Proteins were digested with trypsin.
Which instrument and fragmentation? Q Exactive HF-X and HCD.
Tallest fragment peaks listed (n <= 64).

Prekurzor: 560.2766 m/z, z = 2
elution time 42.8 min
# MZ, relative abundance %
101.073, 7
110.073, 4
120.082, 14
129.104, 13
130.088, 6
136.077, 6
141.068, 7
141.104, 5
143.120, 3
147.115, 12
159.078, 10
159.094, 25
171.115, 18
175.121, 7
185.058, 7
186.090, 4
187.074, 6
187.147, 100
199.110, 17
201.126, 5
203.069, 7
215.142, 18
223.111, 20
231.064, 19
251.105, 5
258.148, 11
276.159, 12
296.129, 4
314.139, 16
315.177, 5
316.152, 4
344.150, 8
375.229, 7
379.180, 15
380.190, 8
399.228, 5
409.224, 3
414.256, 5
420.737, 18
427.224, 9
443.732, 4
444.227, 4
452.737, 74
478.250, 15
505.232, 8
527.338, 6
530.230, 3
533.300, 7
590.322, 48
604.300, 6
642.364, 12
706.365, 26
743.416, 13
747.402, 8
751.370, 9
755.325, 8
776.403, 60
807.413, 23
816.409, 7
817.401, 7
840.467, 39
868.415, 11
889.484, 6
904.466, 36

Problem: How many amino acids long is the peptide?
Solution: The peptide is 10 residues long.

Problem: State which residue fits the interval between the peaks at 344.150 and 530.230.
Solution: Delta = 186.080; match: tryptophan (W) (residue mass 186.079).

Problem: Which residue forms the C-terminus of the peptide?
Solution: Lysine (K)

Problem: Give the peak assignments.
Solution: {"y1 +K": 147.12, "y2 +E": 276.16, "y3 +V": 375.23, "y5 +GT": 533.30, "y6 +G": 590.32, "y7 +W": 776.40, "y8 +I": 889.48, "b2 +DD": 231.06, "b3 +I": 344.15, "b4 +W": 530.23, "y1-H2O": 129.10, "y1-NH3": 130.09, "y2-H2O": 258.15, "y7-NH3^2": 380.19, "a2": 203.07, "a3": 316.15, "immonium W": 159.09}

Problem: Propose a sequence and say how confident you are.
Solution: {"DDIWGGTVEK": "near certain"}
Apparently also in the isolation window: TIPTDLVGM[+15.9949]R [z=2] - y1 175.12, b2 215.14, y3 379.18, y4 478.25, y6 706.37, y7 807.41, y8 904.47